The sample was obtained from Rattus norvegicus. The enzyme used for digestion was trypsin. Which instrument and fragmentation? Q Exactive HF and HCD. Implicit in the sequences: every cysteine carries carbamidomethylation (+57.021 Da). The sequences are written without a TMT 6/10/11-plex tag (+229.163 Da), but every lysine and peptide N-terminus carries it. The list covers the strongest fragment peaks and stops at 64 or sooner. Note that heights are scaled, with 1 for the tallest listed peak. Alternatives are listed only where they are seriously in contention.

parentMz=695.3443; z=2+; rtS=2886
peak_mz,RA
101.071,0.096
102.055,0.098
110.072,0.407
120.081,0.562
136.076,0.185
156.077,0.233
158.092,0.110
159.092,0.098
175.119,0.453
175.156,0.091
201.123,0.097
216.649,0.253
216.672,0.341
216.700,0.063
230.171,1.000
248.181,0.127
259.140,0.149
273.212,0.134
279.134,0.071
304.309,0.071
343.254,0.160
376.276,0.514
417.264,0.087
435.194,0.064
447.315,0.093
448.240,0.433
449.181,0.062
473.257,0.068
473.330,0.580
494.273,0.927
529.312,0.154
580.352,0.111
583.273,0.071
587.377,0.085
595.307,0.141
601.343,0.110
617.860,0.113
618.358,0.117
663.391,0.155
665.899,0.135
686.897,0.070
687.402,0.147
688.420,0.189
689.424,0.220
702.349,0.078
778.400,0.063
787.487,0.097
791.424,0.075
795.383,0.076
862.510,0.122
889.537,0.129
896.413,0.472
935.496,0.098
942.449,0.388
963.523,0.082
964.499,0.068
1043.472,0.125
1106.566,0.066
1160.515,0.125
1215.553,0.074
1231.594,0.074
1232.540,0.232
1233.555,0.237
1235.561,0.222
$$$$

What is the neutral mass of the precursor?
A neutral mass of 1388.674 Da follows from (m/z − 1.00728) × 2.

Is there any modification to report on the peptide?
Yes. Modification(s): dioxidation on W1.

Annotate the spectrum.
[(175.119, "y1"), (494.273, "y4"), (795.383, "y6"), (942.449, "y7"), (448.240, "b1"), (595.307, "b2"), (896.413, "b4"), (1043.472, "b5"), (1215.553, "b7"), (158.092, "y1-NH3"), (259.140, "y2-NH3"), (449.181, "int. FWD"), (120.081, "Imm-F"), (159.092, "Imm-W"), (230.171, "intact tag")]

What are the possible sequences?
1. W(diox)FWDFATR	0.90

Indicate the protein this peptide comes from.
Hemopexin (Hpx, P20059), residues 167 to 174.

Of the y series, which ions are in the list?
y1, y4, y6 and y7.